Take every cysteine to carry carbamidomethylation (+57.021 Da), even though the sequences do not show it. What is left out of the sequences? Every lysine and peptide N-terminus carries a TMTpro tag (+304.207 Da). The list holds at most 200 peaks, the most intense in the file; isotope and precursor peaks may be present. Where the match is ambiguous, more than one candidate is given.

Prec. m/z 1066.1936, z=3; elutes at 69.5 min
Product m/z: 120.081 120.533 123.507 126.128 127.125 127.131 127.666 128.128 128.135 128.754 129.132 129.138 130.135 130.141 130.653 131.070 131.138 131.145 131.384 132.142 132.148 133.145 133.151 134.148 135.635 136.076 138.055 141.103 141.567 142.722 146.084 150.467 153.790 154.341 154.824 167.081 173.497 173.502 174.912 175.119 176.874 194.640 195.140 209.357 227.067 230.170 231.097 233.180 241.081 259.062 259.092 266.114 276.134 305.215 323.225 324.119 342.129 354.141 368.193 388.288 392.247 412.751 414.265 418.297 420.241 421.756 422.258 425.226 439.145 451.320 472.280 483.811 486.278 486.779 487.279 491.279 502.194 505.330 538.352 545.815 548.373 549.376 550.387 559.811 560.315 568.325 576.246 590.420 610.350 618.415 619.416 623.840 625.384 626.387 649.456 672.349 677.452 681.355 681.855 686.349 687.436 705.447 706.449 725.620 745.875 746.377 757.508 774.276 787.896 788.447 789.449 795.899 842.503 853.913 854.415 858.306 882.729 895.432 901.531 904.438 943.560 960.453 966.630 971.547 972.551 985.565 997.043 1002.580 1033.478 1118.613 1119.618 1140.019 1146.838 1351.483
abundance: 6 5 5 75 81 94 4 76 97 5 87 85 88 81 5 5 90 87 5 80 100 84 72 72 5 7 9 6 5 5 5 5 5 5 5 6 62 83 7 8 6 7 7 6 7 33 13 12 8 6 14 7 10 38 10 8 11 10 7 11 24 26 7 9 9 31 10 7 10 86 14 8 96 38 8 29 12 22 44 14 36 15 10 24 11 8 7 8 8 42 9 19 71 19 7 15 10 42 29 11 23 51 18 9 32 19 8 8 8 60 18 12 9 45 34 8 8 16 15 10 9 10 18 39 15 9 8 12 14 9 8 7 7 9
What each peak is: y1 (451.320), y2 (538.352), y3 (625.384), y4 (788.447), y5 (901.531), y6 (1002.580), b1 (392.247), b2 (505.330), b3 (618.415), b4 (705.447), b5 (842.503), b5^2 (421.756), b6 (971.547), b6^2 (486.278), b7 (1118.613), b7^2 (559.811), b8^2 (623.840), b9^2 (681.355), b10^2 (745.875), b12^2 (853.913), b13^2 (904.438), b15^2 (1033.478), y9-18^2 (686.349), b4-18 (687.436), b5-18^2 (412.751), b9-18^2 (672.349), b13-18^2 (895.432), b14-17^2 (960.453), b17-17^2 (1140.019), a3 (590.420), a4 (677.452), ET internal (231.097), EE-18 internal (241.081), EE internal (259.092), FQ internal (276.134), SHE internal (354.141), immonium F (120.081), immonium Y (136.076), tag ion (305.215), reporter ion (126.128), reporter ion (127.125), reporter ion (127.131), reporter ion (128.128), reporter ion (128.135), reporter ion (129.132), reporter ion (129.138), reporter ion (130.135), reporter ion (130.141), reporter ion (131.138), reporter ion (131.145), reporter ion (132.142), reporter ion (132.148), reporter ion (133.145), reporter ion (133.151), reporter ion (134.148), b5^2 13C (422.258), b6^2 13C (486.779), b6^2 13C2 (487.279), b7^2 13C (560.315), b3 13C (619.416), y3 13C (626.387), b9^2 13C (681.855), b4 13C (706.449), b10^2 13C (746.377), y4 13C (789.449), b12^2 13C (854.415), b6 13C (972.551), b7 13C (1119.618)
ID: SLLSHEFQDETDTEEETLYSSK (confidence 0.99)
PTMs: only the fixed ones
Chemical formula: C126[13C]14H216N28[15N]4O52
Theoretical neutral mass: 3195.5592 Da
Intensity explained: 78%
Backbone bonds with an ion: 19 of 21
Taxon: Rattus norvegicus
Precursor neutral mass: 3195.559 Da

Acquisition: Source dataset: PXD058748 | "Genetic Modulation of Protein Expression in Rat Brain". Source organism: Rattus norvegicus. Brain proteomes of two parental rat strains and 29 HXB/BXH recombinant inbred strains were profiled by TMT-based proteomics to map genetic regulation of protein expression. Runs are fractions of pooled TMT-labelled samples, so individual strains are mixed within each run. Digestion of the proteins employed trypsin. Instrument = Orbitrap Fusion; fragmentation = HCD.